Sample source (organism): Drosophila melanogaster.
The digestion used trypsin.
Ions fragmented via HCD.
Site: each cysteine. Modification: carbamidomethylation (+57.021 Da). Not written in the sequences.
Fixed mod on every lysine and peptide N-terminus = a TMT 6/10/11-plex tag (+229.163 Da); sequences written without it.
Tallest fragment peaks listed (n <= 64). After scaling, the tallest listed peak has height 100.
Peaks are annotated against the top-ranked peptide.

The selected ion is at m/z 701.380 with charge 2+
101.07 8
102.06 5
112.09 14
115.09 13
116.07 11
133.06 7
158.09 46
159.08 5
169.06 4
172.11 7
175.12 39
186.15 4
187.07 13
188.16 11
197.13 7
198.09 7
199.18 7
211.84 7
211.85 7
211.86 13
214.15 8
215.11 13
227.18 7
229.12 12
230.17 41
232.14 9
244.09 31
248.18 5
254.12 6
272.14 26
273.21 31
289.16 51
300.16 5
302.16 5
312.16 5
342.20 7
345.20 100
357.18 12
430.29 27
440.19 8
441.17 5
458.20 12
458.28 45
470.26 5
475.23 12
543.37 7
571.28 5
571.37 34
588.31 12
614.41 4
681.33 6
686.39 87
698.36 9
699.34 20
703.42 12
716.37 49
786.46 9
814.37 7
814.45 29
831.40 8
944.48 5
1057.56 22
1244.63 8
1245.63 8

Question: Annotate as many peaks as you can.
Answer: y1 +R at 175.12; y2 +G at 232.14; y3 +G at 289.16; y5 +GE at 475.23; y6 +I at 588.31; y7 +Q at 716.37; y8 +D at 831.40; y9 +L at 944.48; y10 +L at 1057.56; b1 +D at 345.20; b2 +L at 458.28; b3 +L at 571.37; b4 +D at 686.39; b5 +Q at 814.45; y1-NH3 at 158.09; y2-NH3 at 215.11; y3-NH3 at 272.14; y5-NH3 at 458.20; y6-NH3 at 571.28; y7-H2O at 698.36; y7-NH3 at 699.34; y8-NH3 at 814.37; a2 at 430.29; a3 at 543.37; a5 at 786.46; internal GE-CO at 159.08; internal GE-H2O at 169.06; internal GE at 187.07; internal LL-CO at 199.18; internal LL at 227.18; internal LD at 229.12; internal DQ at 244.09; internal IGE at 300.16; internal LLD at 342.20; internal LDQ at 357.18; internal LLDQ at 470.26; Imm-Q at 101.07; Imm-E at 102.06; Imm-R-NH3 at 112.09; tag ion at 230.17

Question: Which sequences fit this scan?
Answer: DLLDQIGEGGR
Certainty: confident, 99%

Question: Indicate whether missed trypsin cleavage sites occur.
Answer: No missed sites.

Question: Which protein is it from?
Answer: Myosin heavy chain, muscle (Mhc, P05661), residues 1510 to 1520 (shared; other genes: 1).